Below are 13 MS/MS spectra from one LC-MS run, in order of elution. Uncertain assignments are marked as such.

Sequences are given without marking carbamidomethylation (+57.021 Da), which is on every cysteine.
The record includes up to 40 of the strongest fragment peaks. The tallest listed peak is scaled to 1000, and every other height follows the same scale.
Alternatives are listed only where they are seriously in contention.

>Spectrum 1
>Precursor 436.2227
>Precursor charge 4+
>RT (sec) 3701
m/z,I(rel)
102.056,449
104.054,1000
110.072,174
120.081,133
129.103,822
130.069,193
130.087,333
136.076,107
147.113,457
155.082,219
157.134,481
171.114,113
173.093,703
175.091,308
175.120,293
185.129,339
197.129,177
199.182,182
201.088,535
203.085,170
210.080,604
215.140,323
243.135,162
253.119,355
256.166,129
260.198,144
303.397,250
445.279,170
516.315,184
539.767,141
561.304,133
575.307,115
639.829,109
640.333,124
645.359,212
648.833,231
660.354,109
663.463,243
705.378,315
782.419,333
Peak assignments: 147.113 y1 +K, 260.198 y2 +L, 445.279 y4 +AN, 516.315 y5 +A, 645.359 y6 +E, 782.419 y7 +H, 648.833 y11(2+), 705.378 y12(2+) +L, 203.085 b2 +MA, 129.103 y1-18, 130.087 y1-17, 575.307 y10-18(2+), 639.829 y11-18(2+), 175.091 a2, 102.056 E immonium, 104.054 M immonium, 110.072 H immonium, 640.333 y11-18(2+)+i
Sequence: MAELEEQKHEAANLK as its M+1 isotope
Certainty: 99%
Elemental formula: C73H121N21O26S
Calculated mass: 1739.8512 Da
Residues the ladder does not order: M1-A2, E5-K8, A12-N13

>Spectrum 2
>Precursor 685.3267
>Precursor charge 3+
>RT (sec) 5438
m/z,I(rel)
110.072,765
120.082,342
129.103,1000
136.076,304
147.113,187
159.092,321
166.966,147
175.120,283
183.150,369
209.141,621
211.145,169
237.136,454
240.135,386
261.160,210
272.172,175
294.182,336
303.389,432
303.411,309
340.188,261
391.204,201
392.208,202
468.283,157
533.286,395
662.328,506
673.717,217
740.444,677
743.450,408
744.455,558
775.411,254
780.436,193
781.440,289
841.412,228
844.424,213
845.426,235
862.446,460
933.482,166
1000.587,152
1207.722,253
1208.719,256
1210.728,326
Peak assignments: 175.120 y1 +R, 272.172 y2 +P, 533.286 y4 +FN, 662.328 y5 +E, 775.411 y6 +L, 862.446 y7 +S, 933.482 y8 +A, 845.426 y7-17, 120.082 F immonium, 159.092 W immonium
Sequence: WSNVKEDCTASLEFNPR as its M+1 isotope
Certainty: 90%
Elemental formula: C88H133N25O30S
Calculated mass: 2051.9371 Da
Residues the ladder does not order: W1-T9, F14-N15

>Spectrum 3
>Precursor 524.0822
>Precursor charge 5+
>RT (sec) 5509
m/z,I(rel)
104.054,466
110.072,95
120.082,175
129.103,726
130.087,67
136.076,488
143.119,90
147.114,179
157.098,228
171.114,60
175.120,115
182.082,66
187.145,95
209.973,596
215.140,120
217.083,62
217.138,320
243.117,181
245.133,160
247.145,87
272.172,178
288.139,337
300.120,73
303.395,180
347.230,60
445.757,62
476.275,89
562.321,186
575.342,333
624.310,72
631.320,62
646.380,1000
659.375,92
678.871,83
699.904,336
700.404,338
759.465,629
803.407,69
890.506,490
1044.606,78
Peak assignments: 175.120 y1 +R, 659.375 y5, 1044.606 y9, 699.904 y12(2+) +PEK, 624.310 b6, 110.072 H immonium, 136.076 Y immonium, 700.404 y12(2+)+i
Sequence: SNAHLTYSETLPEKGLSKEEILR as its M+1 isotope
Certainty: 60%

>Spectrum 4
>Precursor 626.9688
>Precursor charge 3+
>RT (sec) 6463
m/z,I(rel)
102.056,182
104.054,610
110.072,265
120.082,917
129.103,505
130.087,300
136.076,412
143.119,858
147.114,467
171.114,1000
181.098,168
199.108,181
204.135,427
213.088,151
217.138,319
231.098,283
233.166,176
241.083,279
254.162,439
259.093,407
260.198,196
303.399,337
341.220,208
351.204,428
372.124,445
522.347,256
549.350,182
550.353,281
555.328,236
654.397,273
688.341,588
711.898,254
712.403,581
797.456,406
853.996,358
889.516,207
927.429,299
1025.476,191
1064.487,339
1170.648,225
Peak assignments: 147.114 y1 +K, 204.135 y2 +G, 351.204 y3 +F, 927.429 y8, 1064.487 y9 +H, 688.341 y12(2+) +PTI, 259.093 b2 +EE, 129.103 y1-18, 130.087 y1-17, 241.083 b2-18, 372.124 b3-18, 102.056 a1, 231.098 a2, 171.114 PT-28 internal, 181.098 PT-18 internal, 199.108 PT internal, 104.054 M immonium, 110.072 H immonium, 120.082 F immonium
Sequence: EEMLPTIHSCSEIFGK as its M+1 isotope
Certainty: 90%
Elemental formula: C81H128N20O27S2
Calculated mass: 1876.8699 Da
Residues the ladder does not order: M3-L4, P5-I7, S9-I13

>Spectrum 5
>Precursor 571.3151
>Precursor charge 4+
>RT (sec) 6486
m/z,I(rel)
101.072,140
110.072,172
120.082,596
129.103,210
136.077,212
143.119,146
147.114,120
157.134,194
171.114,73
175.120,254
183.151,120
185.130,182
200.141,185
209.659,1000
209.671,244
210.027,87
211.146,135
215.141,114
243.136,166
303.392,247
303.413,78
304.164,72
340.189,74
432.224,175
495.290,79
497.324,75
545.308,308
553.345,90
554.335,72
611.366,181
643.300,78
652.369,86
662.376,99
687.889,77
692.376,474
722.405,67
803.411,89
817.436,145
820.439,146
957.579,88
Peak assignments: 175.120 y1 +R, 304.164 y2 +E, 432.224 y3 +Q, 545.308 y4 +L, 692.376 y5 +F, 820.439 y6 +Q, 497.324 b4, 611.366 b5 +N, 495.290 b9(2+), 652.369 b12(2+) +LSN, 687.889 b13(2+) +A, 803.411 y6-17, 722.405 b14-18(2+), 101.072 Q immonium, 110.072 H immonium, 120.082 F immonium
Sequence: RLVQNIAGHLSNASQFLQER as its M+1 isotope
Certainty: 99%
Elemental formula: C98H161N33O30
Calculated mass: 2280.2087 Da
Residues the ladder does not order: R1-Q4, I6-H9, L10-N12

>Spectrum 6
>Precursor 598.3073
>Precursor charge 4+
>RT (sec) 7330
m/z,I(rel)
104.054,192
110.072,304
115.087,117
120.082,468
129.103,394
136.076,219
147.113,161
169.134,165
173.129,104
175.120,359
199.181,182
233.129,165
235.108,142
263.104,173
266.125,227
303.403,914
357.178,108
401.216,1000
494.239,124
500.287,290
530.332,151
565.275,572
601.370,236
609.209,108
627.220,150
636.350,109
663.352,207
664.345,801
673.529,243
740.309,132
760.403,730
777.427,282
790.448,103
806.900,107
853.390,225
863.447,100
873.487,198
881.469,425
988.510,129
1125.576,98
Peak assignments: 175.120 y1 +R, 401.216 y3 +PE, 500.287 y4 +V, 663.352 y5 +Y, 760.403 y6 +P, 873.487 y7 +I, 988.510 y8 +D, 1125.576 y9 +H, 806.900 y13(2+), 863.447 y14(2+) +L, 266.125 b2 +HQ, 494.239 b4 +LD, 565.275 b5 +A, 664.345 b6 +V, 777.427 b7 +L, 636.350 a6, 357.178 QLD internal, 104.054 M immonium, 110.072 H immonium, 136.076 Y immonium
Sequence: HQLDAVLIENMHDIPYVPER as its M+1 isotope
Certainty: 99%
Elemental formula: C106H165N29O32S
Calculated mass: 2388.1896 Da
Residues the ladder does not order: H1-Q2, L3-D4, I8-M11, P18-E19

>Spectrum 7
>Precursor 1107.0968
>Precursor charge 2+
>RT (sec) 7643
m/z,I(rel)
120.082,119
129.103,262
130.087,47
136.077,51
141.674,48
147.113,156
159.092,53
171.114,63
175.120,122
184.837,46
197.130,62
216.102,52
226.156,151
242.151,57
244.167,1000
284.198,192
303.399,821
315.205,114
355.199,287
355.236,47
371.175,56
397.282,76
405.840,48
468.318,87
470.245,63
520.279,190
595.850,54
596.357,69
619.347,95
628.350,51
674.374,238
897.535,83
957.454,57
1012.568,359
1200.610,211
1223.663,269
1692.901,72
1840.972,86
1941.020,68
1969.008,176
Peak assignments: 147.113 y1 +K, 244.167 y2 +P, 520.279 y4 +FE, 619.347 y5 +V, 1200.610 y10, 171.114 b2 +GL, 284.198 b3 +I, 397.282 b4 +L, 468.318 b5 +A, 628.350 b6 +C, 897.535 b8 +IR, 1012.568 b9 +D, 1223.663 b11 +PN, 1692.901 b15, 1969.008 b17 +FE, 129.103 y1-18, 130.087 y1-17, 226.156 y2-18, 355.199 y3-18, 1941.020 a17, 371.175 PCI internal, 470.245 PCIV internal, 120.082 F immonium
Sequence: GLILACIRDPNPCIVFEPK as its M+1 isotope
Certainty: 99%
Elemental formula: C99H162N26O27S2
Calculated mass: 2211.1544 Da
Residues the ladder does not order: G1-L2, I7-R8, P10-N11, P12-I14, F16-E17

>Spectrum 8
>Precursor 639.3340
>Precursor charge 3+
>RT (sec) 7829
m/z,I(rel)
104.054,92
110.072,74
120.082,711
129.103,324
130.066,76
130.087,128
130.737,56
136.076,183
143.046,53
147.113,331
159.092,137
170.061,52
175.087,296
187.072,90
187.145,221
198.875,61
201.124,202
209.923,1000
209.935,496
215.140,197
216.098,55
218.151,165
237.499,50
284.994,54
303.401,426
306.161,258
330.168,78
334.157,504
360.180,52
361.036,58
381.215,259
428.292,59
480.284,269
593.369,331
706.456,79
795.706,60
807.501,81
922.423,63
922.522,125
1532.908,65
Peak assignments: 147.113 y1 +K, 218.151 y2 +A, 381.215 y3 +Y, 480.284 y4 +V, 593.369 y5 +I, 706.456 y6 +L, 807.501 y7 +T, 922.522 y8 +D, 334.157 b2 +FW, 129.103 y1-18, 130.087 y1-17, 201.124 y2-17, 306.161 a2, 187.072 DA internal, 187.145 IT-28 internal, 215.140 IT internal, 216.098 TN internal, 330.168 DTL internal, 120.082 F immonium, 136.076 Y immonium, 159.092 W immonium
Sequence: FWITNGSDADTLIVYAK as its M+2 isotope
Certainty: 98%
Elemental formula: C89H132N20O27
Calculated mass: 1912.9571 Da
Residues the ladder does not order: F1-W2, I3-A9

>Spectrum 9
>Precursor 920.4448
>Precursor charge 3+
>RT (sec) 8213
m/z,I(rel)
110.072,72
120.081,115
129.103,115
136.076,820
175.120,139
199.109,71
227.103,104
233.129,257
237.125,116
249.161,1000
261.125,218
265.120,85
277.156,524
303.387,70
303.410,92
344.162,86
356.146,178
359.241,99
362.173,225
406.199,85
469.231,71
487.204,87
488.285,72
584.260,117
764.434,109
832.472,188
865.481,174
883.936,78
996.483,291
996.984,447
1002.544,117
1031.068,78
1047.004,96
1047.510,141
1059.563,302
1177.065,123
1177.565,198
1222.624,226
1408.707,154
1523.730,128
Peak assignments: 175.120 y1 +R, 359.241 y3 +AI, 488.285 y4 +E, 764.434 y6 +YL, 865.481 y7 +T, 1002.544 y8 +H, 1059.563 y9 +G, 1222.624 y10 +Y, 1408.707 y11 +W, 1523.730 y12 +D, 996.483 y16(2+), 1047.004 y17(2+) +T, 1177.065 y19(2+) +PY, 277.156 b2 +YL, 406.199 b3 +E, 249.161 a2, 199.109 TP internal, 227.103 EP internal, 233.129 PY-28 internal, 237.125 YT-28 internal, 261.125 PY internal, 265.120 YT internal, 344.162 PYT-18 internal, 356.146 PEE internal, 362.173 PYT internal, 469.231 PEEI internal, 487.204 EEID internal, 584.260 PEEID internal, 110.072 H immonium, 136.076 Y immonium, 996.984 y16(2+)+i, 1047.510 y17(2+)+i, 1177.565 y19(2+)+i
Sequence: YLEPYTPEEIDWYGHTYLEAIR as its M+1 isotope
Certainty: 99%
Elemental formula: C130H180N28O39
Calculated mass: 2757.2962 Da
Residues the ladder does not order: Y1-L2, P4-Y5, P7-I10, Y17-L18, A20-I21

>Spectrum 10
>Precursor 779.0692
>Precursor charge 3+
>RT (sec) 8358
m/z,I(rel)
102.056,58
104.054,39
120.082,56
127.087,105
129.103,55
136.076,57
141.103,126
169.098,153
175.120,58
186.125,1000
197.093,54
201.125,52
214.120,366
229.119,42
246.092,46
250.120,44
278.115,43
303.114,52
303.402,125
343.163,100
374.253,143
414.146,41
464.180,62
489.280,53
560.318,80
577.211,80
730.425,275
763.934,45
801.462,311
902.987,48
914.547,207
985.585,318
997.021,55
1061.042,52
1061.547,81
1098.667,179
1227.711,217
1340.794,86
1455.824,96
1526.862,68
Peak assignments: 175.120 y1 +R, 374.253 y3 +KA, 489.280 y4 +D, 560.318 y5 +A, 730.425 y7 +GL, 801.462 y8 +A, 914.547 y9 +L, 985.585 y10 +A, 1098.667 y11 +I, 1227.711 y12 +E, 1340.794 y13 +I, 1455.824 y14 +D, 1526.862 y15 +A, 763.934 y15(2+), 1061.042 y20(2+), 214.120 b2 +NV, 343.163 b3 +E, 197.093 b2-17, 186.125 a2, 201.125 VE-28 internal, 229.119 VE internal, 246.092 MN internal, 250.120 NY-28 internal, 278.115 NY internal, 303.114 GMN internal, 464.180 NYAD internal, 102.056 E immonium, 104.054 M immonium, 136.076 Y immonium, 1061.547 y20(2+)+i
Sequence: NVEGMNYADIEIALAGLADKAR as its M+1 isotope
Certainty: 95%
Lower-ranked matches: NVEGMN(+0.98)YADIEIALAGLADKAR 5%
Elemental formula: C100H164N28O34S
Calculated mass: 2333.1685 Da
Residues the ladder does not order: N1-V2, G4-Y7, G16-L17, K20-A21

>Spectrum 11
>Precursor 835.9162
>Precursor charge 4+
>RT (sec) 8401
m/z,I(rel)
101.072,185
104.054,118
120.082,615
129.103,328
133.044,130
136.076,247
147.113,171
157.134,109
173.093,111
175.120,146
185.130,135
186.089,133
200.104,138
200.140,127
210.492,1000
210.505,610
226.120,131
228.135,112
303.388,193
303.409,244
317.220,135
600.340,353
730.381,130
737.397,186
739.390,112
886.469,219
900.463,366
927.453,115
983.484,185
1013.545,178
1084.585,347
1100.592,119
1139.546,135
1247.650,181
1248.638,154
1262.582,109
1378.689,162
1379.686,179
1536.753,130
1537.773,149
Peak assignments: 147.113 y1 +K, 317.220 y3 +GL, 600.340 y6 +GPE, 737.397 y7 +H, 900.463 y8 +Y, 1013.545 y9 +I, 1084.585 y10 +A, 1247.650 y11 +Y, 1378.689 y12 +M, 1536.753 y14 +SA, 983.484 y18(2+), 730.381 b7, 129.103 y1-18, 226.120 b2-18, 101.072 Q immonium, 104.054 M immonium, 133.044 C(cam) immonium, 136.076 Y immonium, 1379.686 y12+i
Sequence: DKATSNICTAQALLANMSAMYAIYHGPEGLK as its M+1 isotope
Certainty: 85%
Lower-ranked matches: DKATSNICTAQ(+0.98)ALLANMSAMYAIYHGPEGLK 5%
Elemental formula: C144H231N39O46S3
Calculated mass: 3338.6098 Da
Residues the ladder does not order: D1-I7, C8-L13, L14-M17, S18-A19, G26-E28, G29-L30

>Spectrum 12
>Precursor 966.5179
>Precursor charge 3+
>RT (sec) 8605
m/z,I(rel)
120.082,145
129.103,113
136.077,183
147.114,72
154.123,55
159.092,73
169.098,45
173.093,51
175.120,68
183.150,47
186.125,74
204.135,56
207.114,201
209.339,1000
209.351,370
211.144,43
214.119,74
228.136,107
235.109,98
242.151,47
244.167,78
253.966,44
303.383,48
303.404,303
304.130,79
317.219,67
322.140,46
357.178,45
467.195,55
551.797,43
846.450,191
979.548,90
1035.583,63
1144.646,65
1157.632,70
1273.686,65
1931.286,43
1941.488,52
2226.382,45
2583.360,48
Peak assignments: 175.120 y1 +R, 846.450 y7, 1144.646 y10 +GLK, 1273.686 y11 +E, 1035.583 y18(2+), 235.109 b2 +SF, 322.140 b3 +S, 304.130 b3-18, 467.195 b4-18, 207.114 a2, 357.178 NEI internal, 120.082 F immonium, 136.077 Y immonium
Sequence: SFSYVNEIIQLSLEEGLKPNEAFLR as its M+1 isotope
Certainty: 80%
Lower-ranked matches: SFSYVN(+0.98)EIIQLSLEEGLKPNEAFLR 10%

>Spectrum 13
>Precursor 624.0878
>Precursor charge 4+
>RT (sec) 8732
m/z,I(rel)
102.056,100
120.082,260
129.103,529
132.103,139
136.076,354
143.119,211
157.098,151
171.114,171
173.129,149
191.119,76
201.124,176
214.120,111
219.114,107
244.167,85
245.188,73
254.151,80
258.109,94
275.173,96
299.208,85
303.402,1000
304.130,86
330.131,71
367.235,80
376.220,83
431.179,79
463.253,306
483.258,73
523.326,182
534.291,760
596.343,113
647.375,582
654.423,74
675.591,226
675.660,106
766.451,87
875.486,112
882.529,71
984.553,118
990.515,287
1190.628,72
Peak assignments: 275.173 y3 +GAK, 376.220 y4 +T, 463.253 y5 +S, 534.291 y6 +A, 647.375 y7 +I, 875.486 y9 +DI, 990.515 y10 +D, 1190.628 y12 +TV, 157.098 b2 +GV, 214.120 b3 +G, 654.423 b7, 882.529 b9 +EV, 201.124 y2-17, 523.326 b6-18, 129.103 a2, 143.119 GL-28 internal, 171.114 GL internal, 258.109 AEG internal, 330.131 VDD internal, 431.179 TVDD internal, 102.056 E immonium, 136.076 Y immonium
Sequence: GVGLTLIEVAEGYTVDDIIASTGAK as its M+1 isotope
Certainty: 99%
Elemental formula: C110H182N26O39
Calculated mass: 2491.3058 Da
Residues the ladder does not order: G1-V2, L4-I7, E8-V9, A10-Y13, T14-V15, D17-I18, G23-K25

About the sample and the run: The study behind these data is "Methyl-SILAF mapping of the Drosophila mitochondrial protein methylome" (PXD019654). Organism of origin: Drosophila melanogaster. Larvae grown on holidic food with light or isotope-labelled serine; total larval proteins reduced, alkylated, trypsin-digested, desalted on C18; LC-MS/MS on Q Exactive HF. Digestion enzyme: trypsin. Fragmentation was carried out by HCD.